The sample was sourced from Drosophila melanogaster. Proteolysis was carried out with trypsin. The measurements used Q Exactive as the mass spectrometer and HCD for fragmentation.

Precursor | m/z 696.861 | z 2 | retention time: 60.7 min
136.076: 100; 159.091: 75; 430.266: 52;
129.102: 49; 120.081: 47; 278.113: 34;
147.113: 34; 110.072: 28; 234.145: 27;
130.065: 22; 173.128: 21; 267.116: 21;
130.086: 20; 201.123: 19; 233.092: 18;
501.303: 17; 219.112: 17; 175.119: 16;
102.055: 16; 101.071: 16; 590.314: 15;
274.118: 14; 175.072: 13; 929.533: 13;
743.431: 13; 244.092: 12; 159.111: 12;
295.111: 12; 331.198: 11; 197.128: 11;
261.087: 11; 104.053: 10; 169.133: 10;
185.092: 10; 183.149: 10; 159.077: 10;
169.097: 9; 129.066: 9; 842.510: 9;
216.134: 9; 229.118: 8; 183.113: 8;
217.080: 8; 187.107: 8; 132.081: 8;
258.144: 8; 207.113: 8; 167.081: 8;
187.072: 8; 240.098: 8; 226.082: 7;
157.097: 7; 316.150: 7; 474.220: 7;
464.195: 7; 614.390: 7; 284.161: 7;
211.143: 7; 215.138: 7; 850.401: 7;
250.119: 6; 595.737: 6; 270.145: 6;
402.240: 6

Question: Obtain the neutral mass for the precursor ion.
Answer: 1391.707 Da, obtained as 2 × (m/z − 1.00728).

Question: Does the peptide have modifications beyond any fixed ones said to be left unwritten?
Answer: No modification to report.

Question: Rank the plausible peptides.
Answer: YNWSVEIAPVSK, confident, 99%

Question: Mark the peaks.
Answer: 102.055 is E immonium; 129.102 is y1-H2O; 130.086 is y1-NH3; 136.076 is Y immonium; 147.113 is y1; 159.091 is W immonium; 159.111 is SV-CO internal; 169.097 is AP internal; 169.133 is PV-CO internal; 187.107 is SV internal; 197.128 is PV internal; 201.123 is VE-CO internal; 216.134 is y2-H2O; 229.118 is VE internal; 234.145 is y2; 250.119 is a2; 261.087 is b2-NH3; 274.118 is WS internal; 278.113 is b2; 284.161 is PVS internal; 316.150 is SVE internal; 430.266 is y4; 464.195 is b3; 501.303 is y5; 614.390 is y6; 743.431 is y7; 842.510 is y8; 929.533 is y9

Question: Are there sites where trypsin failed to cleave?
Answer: No, none.

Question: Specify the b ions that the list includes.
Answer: b2 and b3.

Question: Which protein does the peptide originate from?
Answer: 60S ribosomal export protein NMD3 (Nmd3, Q9UB80), residues 249 to 260.